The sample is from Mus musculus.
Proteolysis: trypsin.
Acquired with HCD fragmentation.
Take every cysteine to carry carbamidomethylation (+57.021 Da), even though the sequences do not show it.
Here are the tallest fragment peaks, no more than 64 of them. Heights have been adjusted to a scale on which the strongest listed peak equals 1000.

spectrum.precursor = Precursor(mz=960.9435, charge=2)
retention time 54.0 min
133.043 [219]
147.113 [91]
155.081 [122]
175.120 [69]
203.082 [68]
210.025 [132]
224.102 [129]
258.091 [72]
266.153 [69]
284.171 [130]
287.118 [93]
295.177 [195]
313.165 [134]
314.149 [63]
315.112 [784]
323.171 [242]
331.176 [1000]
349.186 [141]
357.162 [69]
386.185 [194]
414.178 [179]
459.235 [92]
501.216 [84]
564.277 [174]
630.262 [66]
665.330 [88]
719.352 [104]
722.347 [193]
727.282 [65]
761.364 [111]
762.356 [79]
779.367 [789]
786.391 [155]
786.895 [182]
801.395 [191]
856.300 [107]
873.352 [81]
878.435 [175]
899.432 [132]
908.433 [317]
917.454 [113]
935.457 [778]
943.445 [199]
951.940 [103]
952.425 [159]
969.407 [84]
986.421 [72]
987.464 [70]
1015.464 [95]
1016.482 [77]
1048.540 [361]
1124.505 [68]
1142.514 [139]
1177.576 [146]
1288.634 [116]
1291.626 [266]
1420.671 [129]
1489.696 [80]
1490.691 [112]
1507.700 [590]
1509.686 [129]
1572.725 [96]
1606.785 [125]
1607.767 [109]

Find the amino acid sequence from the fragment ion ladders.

The precursor ion (m/z 960.9435, charge 2+) has a neutral mass of 1919.872 Da.

From a start of water plus a proton (19.018), the y ions read from the C-terminal end:
y1 147.113: +128.095 = K
y? 349.186: +202.073 = a gap, perhaps A + M, or D + S
y? 564.277: +215.091 = a gap, perhaps N + T, or Q + S
y? 665.330: +101.053 = T
y? 722.347: +57.017 = G
y? 779.367: +57.020 = G
y? 878.435: +99.068 = V
y? 935.457: +57.022 = G
y? 1048.540: +113.083 = L/I
y? 1177.576: +129.036 = E
y? 1291.626: +114.050 = N
y? 1420.671: +129.045 = E
y? 1507.700: +87.029 = S
From the end of the y ladder to the whole peptide (MH+): 413.18 = a gap of unknown composition

Stepping through the b ions from the N-terminus, beginning from a proton (1.007):
b2 155.081: +154.074 = a gap, perhaps G + P
b3 315.112: +160.031 = C(+57.02)
b4 414.178: +99.066 = V
b5 501.216: +87.038 = S
b? 986.421: +485.205 = a gap of unknown composition
b? 1142.514: +156.093 = a gap, perhaps R, or G + V

That gives <154.074>CVSENELGVGGT<215.091><202.073>K; these steps do not settle the rest. Each L may be isoleucine.

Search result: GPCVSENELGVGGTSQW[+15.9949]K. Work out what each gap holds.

154.074 Da is GP, whose residues add up to 154.074.
215.091 Da is SQ, whose residues add up to 215.091.
202.073 Da is W[+15.9949], whose residues add up to 202.074.
The whole peptide comes to 1919.868 Da, against 1919.872 measured.

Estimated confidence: high
Fragment assignments: 147.113 is y1 | 349.186 is y2 | 564.277 is y4 | 665.330 is y5 | 722.347 is y6 | 779.367 is y7 | 878.435 is y8 | 935.457 is y9 | 1048.540 is y10 | 1177.576 is y11 | 1291.626 is y12 | 1420.671 is y13 | 1507.700 is y14 | 155.081 is b2 | 315.112 is b3 | 414.178 is b4 | 501.216 is b5 | 986.421 is b9 | 1142.514 is b11 | 331.176 is y2-H2O | 459.235 is y3-H2O | 761.364 is y7-H2O | 917.454 is y9-H2O | 1489.696 is y14-H2O | 1124.505 is b11-H2O | 287.118 is a3 | 386.185 is a4 | 951.940 is precursor-H2O²⁺ | 952.425 is precursor-NH3²⁺ | 258.091 is internal PC | 133.043 is immonium C(cam) | 1490.691 is y14-H2O 13C